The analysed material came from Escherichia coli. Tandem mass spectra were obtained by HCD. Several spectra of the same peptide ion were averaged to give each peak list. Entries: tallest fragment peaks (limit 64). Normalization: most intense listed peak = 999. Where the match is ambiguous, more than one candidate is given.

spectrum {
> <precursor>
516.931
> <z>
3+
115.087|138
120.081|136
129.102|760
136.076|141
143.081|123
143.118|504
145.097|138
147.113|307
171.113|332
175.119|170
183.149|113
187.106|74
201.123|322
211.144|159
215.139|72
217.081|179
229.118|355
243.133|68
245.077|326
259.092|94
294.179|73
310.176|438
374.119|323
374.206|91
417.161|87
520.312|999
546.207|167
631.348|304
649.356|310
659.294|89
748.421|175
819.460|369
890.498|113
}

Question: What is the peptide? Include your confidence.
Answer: ATDEEIAAVEPLYK - high, 99%

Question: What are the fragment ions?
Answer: 115.087 -> internal-AA-CO; 129.102 -> y1-H2O+; 136.076 -> immonium Y; 143.081 -> internal-AA; 143.118 -> internal-AV-CO; 145.097 -> a2+; 147.113 -> y1+; 171.113 -> internal-AV; 183.149 -> internal-PL-CO; 201.123 -> internal-VE-CO; 211.144 -> internal-PL; 215.139 -> internal-EI-CO; 217.081 -> internal-TD; 229.118 -> internal-VE; 243.133 -> internal-EI; 245.077 -> internal-DE; 259.092 -> internal-EE; 310.176 -> y2+; 374.119 -> internal-DEE; 374.206 -> internal-PLY; 417.161 -> b4+; 520.312 -> y4+; 546.207 -> b5+; 649.356 -> y5+; 659.294 -> b6+; 748.421 -> y6+; 819.460 -> y7+; 890.498 -> y8+

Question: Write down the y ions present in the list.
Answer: y1, y2, y4, y5, y6, y7 and y8.

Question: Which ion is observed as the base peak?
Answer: m/z 520.312, ion y4+, the last 4 residues (PLYK), charge 1+.

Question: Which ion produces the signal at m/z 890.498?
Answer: You are looking at y8+ at m/z 890.498, which corresponds to the last 8 residues (AAVEPLYK), charge 1+.

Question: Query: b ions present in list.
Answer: b4, b5 and b6.